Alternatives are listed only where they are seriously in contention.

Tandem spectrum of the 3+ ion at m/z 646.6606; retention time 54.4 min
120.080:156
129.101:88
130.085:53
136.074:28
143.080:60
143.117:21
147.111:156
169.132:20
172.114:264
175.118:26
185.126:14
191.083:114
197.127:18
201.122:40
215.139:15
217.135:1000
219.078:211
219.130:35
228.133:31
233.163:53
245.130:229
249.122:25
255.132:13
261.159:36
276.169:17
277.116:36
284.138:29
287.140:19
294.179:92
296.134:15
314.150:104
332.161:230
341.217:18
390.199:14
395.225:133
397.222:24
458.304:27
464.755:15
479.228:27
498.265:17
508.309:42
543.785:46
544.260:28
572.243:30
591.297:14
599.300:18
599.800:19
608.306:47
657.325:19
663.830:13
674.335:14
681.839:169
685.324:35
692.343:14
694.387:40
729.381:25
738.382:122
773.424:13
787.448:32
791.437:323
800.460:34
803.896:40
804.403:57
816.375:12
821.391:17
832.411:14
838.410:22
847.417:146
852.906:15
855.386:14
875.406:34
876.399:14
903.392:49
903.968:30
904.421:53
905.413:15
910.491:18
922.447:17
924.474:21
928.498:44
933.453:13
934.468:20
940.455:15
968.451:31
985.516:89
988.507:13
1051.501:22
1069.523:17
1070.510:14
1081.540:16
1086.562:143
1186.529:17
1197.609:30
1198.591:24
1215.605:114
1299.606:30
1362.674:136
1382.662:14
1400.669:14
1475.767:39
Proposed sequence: MLSMLFETGHPWITFK (55%); or MLSMLFETGHPWLTFK (40%)
Peak identities, taking the likeliest candidate:
120.080  F immonium
129.101  y1-H2O
130.085  y1-NH3
147.111  y1
191.083  internal-SM-CO
197.127  internal-IT-H2O
201.122  internal-LS
215.139  internal-IT
217.135  a2
219.078  internal-SM
233.163  internal-LF-CO
245.130  b2
249.122  internal-TF
261.159  internal-LF
276.169  y2-H2O
277.116  internal-FE
284.138  internal-PW
294.179  y2
296.134  internal-TGH
314.150  b3-H2O
332.161  b3
390.199  internal-LFE
395.225  y3
397.222  internal-PWI
464.755  y7^2
479.228  internal-SMLF
498.265  internal-PWIT
508.309  y4
543.785  y9^2
599.300  y10-H2O^2
599.800  y10-H2O^2 13C
608.306  y10^2
681.839  y11^2
694.387  y5
729.381  y12-H2O^2
738.382  y12^2
773.424  y6-H2O
791.437  y6
803.896  y13^2
804.403  y13^2 13C
838.410  y14-H2O^2
847.417  y14^2
910.491  y7-H2O
928.498  y7
985.516  y8
1086.562  y9
1215.605  y10
1362.674  y11
1475.767  y12

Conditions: Digestion protease: trypsin. The fragmentation method was HCD, and the measurements were made on Orbitrap Exploris 480.